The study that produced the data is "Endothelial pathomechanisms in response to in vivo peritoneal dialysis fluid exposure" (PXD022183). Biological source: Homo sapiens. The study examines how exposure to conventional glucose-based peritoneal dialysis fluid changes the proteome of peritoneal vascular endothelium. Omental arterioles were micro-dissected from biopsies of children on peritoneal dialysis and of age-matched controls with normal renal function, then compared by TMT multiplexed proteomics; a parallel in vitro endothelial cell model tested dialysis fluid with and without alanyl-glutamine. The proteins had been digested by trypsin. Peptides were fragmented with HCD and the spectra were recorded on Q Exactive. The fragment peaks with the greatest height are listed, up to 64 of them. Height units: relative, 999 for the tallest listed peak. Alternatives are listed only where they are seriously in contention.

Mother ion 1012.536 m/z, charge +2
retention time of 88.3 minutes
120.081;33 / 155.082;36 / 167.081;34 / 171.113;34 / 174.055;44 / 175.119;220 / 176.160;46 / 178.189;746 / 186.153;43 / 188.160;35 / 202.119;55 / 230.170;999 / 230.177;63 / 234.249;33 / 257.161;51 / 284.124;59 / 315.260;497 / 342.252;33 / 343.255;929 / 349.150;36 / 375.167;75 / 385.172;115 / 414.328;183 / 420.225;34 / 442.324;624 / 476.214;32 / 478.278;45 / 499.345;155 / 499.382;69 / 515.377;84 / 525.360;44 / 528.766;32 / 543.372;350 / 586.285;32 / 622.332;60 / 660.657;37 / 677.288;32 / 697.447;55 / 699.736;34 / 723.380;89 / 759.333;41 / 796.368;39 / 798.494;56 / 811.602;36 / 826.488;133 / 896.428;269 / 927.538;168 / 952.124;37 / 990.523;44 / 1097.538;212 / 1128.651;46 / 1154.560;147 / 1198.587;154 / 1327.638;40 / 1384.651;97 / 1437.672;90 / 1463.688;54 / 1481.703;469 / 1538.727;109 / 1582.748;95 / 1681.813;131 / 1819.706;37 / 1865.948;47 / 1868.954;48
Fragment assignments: 175.12 -> y(1) +R | 478.28 -> y(4) +GFV | 622.33 -> y(6) +GS | 723.38 -> y(7) +T | 1097.54 -> y(10) +PSW[Trp->Kynurenin] | 1198.59 -> y(11) +T | 1327.64 -> y(12) +E | 1384.65 -> y(13) +G | 1481.70 -> y(14) +P | 1582.75 -> y(15) +T | 1681.81 -> y(16) +V | 343.26 -> b(1) +[TMT6plex]-L | 442.32 -> b(2) +V | 543.37 -> b(3) +T | 697.45 -> b(5) +PG | 826.49 -> b(6) +E | 927.54 -> b(7) +T | 257.16 -> y(2)-NH3 | 896.43 -> y(8)-NH3 | 1463.69 -> y(14)-H2O | 525.36 -> b(3)-H2O | 315.26 -> a(1) | 414.33 -> a(2) | 515.38 -> a(3) | 798.49 -> a(6) | 155.08 -> int. PG | 284.12 -> int. PGE | 349.15 -> int. W[Trp->Kynurenin]TG | 375.17 -> int. PSW[Trp->Kynurenin] | 385.17 -> int. TPGE | 476.21 -> int. TPSW[Trp->Kynurenin] | 120.08 -> imm(F) | 230.17 -> whole tag
Sequences that fit:
1) [TMT6plex]-LVTPGETPSW[Trp->Kynurenin]TGSGFVR (prob. 90%)
Mods: a TMT 6/10/11-plex tag on the N-terminus and oxidation to kynurenine on W10; Chemical formula: C88[13C]4H143N22[15N]O28; Theoretical neutral mass: 2023.0577 Da; Share of listed intensity explained: 74%; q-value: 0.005; From protein: Laminin subunit beta-2 (LAMB2, P55268); Species: Homo sapiens; Observed mass: 2023.057 Da; Order taken from the database: P8-W10, G12-S13, G14-V16